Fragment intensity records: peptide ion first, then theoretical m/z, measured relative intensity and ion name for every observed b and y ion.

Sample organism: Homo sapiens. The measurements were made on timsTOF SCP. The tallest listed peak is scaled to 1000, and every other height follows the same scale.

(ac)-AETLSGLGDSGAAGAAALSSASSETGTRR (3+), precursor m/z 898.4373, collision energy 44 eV
457.2293 ... 1000 (b4)
990.4725 ... 846 (y22²⁺)
344.1452 ... 678 (b3)
1119.0413 ... 591 (y25²⁺)
544.2613 ... 525 (b5)
860.9323 ... 506 (y19²⁺)
1075.5253 ... 362 (y24²⁺)
714.3668 ... 333 (b7)
1047.0145 ... 318 (y23²⁺)
482.7440 ... 271 (y9²⁺)
904.4483 ... 259 (y20²⁺)
601.2828 ... 235 (b6)
893.4435 ... 226 (y8)
961.9617 ... 225 (y21²⁺)
526.2599 ... 221 (y10²⁺)
243.0975 ... 218 (b2)
832.4216 ... 201 (y18²⁺)
719.3795 ... 180 (y6)
447.2254 ... 161 (y8²⁺)
569.7760 ... 157 (y11²⁺)
590.3369 ... 156 (y5)
697.3552 ... 139 (y14²⁺)
661.8366 ... 136 (y13²⁺)
761.3844 ... 125 (y16²⁺)
1226.1072 ... 124 (y27²⁺)
626.3180 ... 120 (y12²⁺)
360.1934 ... 112 (y6²⁺)
732.8737 ... 106 (y15²⁺)
771.3883 ... 102 (b8)
1251.6288 ... 102 (y12)
796.9030 ... 97 (y17²⁺)
1175.5833 ... 96 (y26²⁺)
973.4473 ... 93 (b10)
1030.4688 ... 70 (b11)
886.4153 ... 61 (b9)
1229.5645 ... 57 (b14)
964.4807 ... 42 (y9)
806.4115 ... 40 (y7)

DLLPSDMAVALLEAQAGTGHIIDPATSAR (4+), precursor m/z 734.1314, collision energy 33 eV
359.1799 ... 1000 (y7²⁺)
847.9265 ... 964 (y17²⁺)
229.1183 ... 893 (b2)
783.4052 ... 786 (y16²⁺)
717.3526 ... 768 (y7)
602.3256 ... 759 (y6)
904.4685 ... 759 (y18²⁺)
648.3387 ... 706 (y13²⁺)
1013.4972 ... 652 (b10)
342.2024 ... 625 (b3)
830.4366 ... 598 (y8)
569.3042 ... 589 (y11²⁺)
683.8573 ... 98 (y14²⁺)

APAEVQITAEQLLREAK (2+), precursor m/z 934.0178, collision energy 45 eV
369.1768 ... 1000 (b4)
596.3038 ... 626 (b6)
1158.6477 ... 600 (y10)
347.1925 ... 484 (y3)
729.4617 ... 484 (y6)
503.2936 ... 465 (y4)
881.4727 ... 368 (b9)
468.2453 ... 355 (b5)

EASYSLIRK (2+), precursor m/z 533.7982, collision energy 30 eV
616.4141 ... 1000 (y5)
779.4774 ... 533 (y6)
866.5094 ... 374 (y7)
529.3820 ... 308 (y4)
416.2980 ... 294 (y3)
303.2139 ... 292 (y2)
288.1190 ... 255 (b3)
937.5466 ... 239 (y8)
538.2144 ... 194 (b5)
451.1823 ... 178 (b4)
920.4836 ... 109 (b8)

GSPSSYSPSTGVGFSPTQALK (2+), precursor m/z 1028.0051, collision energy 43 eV
666.2729 ... 1000 (b7)
657.3930 ... 987 (y6)
416.1776 ... 975 (b5)
1047.5834 ... 812 (y10)
891.4935 ... 800 (y8)
579.2409 ... 775 (b6)

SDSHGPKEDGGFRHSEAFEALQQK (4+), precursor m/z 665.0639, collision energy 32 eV
403.2299 ... 1000 (y3)
897.8931 ... 899 (b17²⁺)
716.3937 ... 664 (y6)
419.6881 ... 519 (b8²⁺)
477.2016 ... 515 (b9²⁺)
863.4622 ... 490 (y7)
358.7005 ... 481 (y6²⁺)
910.4398 ... 481 (y16²⁺)
1071.4672 ... 461 (b20²⁺)
754.3373 ... 433 (b14²⁺)
532.2745 ... 414 (y9²⁺)
797.8533 ... 414 (b15²⁺)
294.1792 ... 394 (y5²⁺)
355.1668 ... 385 (b7²⁺)
971.4274 ... 351 (b18²⁺)
484.1786 ... 341 (b5)
852.9263 ... 336 (y15²⁺)
709.3264 ... 332 (b7)
974.9610 ... 308 (y17²⁺)
953.3959 ... 293 (b9)
934.4993 ... 289 (y8)
1063.5419 ... 240 (y9)
516.3140 ... 212 (y4)
427.1572 ... 159 (b4)
505.7123 ... 62 (b10²⁺)
587.3511 ... 53 (y5)

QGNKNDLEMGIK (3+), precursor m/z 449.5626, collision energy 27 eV
515.7347 ... 1000 (b9²⁺)
317.2183 ... 820 (y3)
577.3014 ... 767 (y5)
657.2951 ... 593 (b6)
260.1969 ... 580 (y2)
690.3855 ... 433 (y6)
448.2588 ... 367 (y4)
805.4124 ... 213 (y7)
609.8110 ... 180 (y11²⁺)

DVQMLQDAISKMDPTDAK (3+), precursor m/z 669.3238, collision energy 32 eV
710.3428 ... 1000 (y13²⁺)
343.1612 ... 950 (b3)
588.8001 ... 685 (y11²⁺)
531.2773 ... 630 (y5)
587.2858 ... 621 (b5)
766.8849 ... 612 (y14²⁺)
496.7395 ... 489 (y9²⁺)
896.4344 ... 489 (y16²⁺)
646.3043 ... 479 (y6)
1105.5558 ... 420 (y10)
218.1499 ... 406 (y2)
832.4052 ... 384 (y15²⁺)
553.2816 ... 361 (y10²⁺)
777.3447 ... 356 (y7)
646.3135 ... 301 (y12²⁺)
474.2017 ... 297 (b4)
901.4084 ... 292 (b8)
992.4717 ... 247 (y9)

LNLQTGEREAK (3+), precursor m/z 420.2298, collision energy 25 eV
395.7063 ... 1000 (y7²⁺)
459.7356 ... 836 (y8²⁺)
573.2991 ... 786 (y10²⁺)
228.1343 ... 717 (b2)
556.7884 ... 673 (b10²⁺)
627.3461 ... 660 (b6)
516.2776 ... 642 (y9²⁺)
469.2769 ... 629 (b4)
689.3577 ... 541 (y6)
632.3362 ... 509 (y5)
570.3246 ... 497 (b5)
1041.5323 ... 465 (b9)
790.4053 ... 447 (y7)
918.4639 ... 403 (y8)
912.4897 ... 333 (b8)

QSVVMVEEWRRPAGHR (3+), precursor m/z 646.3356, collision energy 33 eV
813.4145 ... 1000 (b14²⁺)
216.0979 ... 713 (b2)
902.4288 ... 713 (b8)
811.9203 ... 662 (y13²⁺)
647.3316 ... 588 (y10²⁺)
315.1663 ... 507 (b3)
545.2752 ... 382 (b5)
861.4545 ... 243 (y14²⁺)

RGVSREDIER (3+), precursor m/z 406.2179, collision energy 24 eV
532.2725 ... 1000 (y4)
417.2456 ... 535 (y3)
343.1906 ... 412 (b6²⁺)
521.7675 ... 406 (b9²⁺)
304.1616 ... 387 (y2)
502.2620 ... 332 (y8²⁺)
661.3151 ... 304 (y5)
313.1983 ... 293 (b3)
400.7041 ... 293 (b7²⁺)
556.3314 ... 274 (b5)
457.2462 ... 253 (b8²⁺)
530.7727 ... 224 (y9²⁺)
800.4009 ... 219 (b7)
214.1299 ... 212 (b2)
400.2303 ... 212 (b4)
685.3740 ... 46 (b6)

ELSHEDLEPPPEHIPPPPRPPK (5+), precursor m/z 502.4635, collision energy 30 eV
394.7425 ... 1000 (y7²⁺)
443.2689 ... 971 (y8²⁺)
788.4777 ... 787 (y7)
824.3785 ... 787 (b7)
691.4250 ... 660 (y6)
711.2944 ... 650 (b6)
594.3722 ... 476 (y5)